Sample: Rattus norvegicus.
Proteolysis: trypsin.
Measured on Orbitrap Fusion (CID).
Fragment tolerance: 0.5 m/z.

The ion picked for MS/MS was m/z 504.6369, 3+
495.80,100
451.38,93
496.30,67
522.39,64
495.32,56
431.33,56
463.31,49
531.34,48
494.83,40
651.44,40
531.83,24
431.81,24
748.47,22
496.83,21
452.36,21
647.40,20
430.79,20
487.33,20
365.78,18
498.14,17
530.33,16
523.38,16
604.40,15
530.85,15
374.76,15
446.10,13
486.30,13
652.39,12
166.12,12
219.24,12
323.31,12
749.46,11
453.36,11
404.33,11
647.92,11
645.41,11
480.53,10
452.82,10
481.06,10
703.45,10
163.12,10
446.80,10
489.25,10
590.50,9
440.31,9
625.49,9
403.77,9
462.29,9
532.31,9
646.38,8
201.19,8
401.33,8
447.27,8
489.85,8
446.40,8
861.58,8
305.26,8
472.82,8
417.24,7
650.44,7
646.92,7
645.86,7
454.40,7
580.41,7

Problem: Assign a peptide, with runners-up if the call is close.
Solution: {"(itraq8)-ATISALEAK(itraq8)": "firm, 98%"}

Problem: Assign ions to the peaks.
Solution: y1 (451.38); y2 (522.39); y3 (651.44); b3 (590.50); b5 (748.47); b5²⁺ (374.76); b6 (861.58); b6²⁺ (431.33); b7²⁺ (495.80); b8²⁺ (531.34); y1 iso1 (452.36); y2 iso1 (523.38); y3 iso1 (652.39); b5 iso1 (749.46)

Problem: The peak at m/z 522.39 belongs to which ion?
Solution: Ion y2 is the peak at m/z 522.39: the last 2 residues (AK), charge 1+.

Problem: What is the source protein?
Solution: Myosin-10 (Myh10, Q9JLT0), residues 1814 to 1822.

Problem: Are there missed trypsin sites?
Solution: Zero missed sites.

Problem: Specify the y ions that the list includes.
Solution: y1, y2 and y3.